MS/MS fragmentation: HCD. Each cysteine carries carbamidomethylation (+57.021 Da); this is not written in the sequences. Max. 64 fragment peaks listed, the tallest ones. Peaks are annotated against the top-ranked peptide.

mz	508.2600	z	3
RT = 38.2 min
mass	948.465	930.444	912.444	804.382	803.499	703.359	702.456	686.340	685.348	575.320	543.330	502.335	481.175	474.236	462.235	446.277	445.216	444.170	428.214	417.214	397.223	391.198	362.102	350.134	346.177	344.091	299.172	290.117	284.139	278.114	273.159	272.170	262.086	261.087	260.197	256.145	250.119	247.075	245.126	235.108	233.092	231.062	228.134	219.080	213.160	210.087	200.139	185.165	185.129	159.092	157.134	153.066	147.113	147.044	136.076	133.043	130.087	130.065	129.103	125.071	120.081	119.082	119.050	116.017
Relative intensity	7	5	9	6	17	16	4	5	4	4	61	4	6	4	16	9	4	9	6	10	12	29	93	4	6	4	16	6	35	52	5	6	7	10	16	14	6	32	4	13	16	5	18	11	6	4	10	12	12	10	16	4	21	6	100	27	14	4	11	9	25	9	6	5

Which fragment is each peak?
147.113 [y1 +K], 260.197 [y2 +L], 446.277 [y3 +W], 543.330 [y4 +P], 272.170 [y4(2+)], 703.359 [y5 +C], 948.465 [y8 +GST], 278.114 [b2 +YN], 391.198 [b3 +L], 462.235 [b4 +A], 575.320 [b5 +I], 129.103 [y1-H2O], 130.087 [y1-NH3], 686.340 [y5-NH3], 930.444 [y8-H2O], 261.087 [b2-NH3], 250.119 [a2], 157.134 [internal LA-CO], 185.129 [internal LA], 200.139 [internal NL-CO], 228.134 [internal NL], 256.145 [internal PW-CO], 262.086 [internal TC], 284.139 [internal PW], 299.172 [internal NLA], 397.223 [internal PWL], 444.170 [internal CPW], 133.043 [imm(C(cam))], 136.076 [imm(Y)], 159.092 [imm(W)]

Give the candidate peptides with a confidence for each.
YNLAIGSTCPWLK
Match probability: 0.99

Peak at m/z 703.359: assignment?
The peak at m/z 703.359 is y5: the last 5 residues (CPWLK), charge 1+.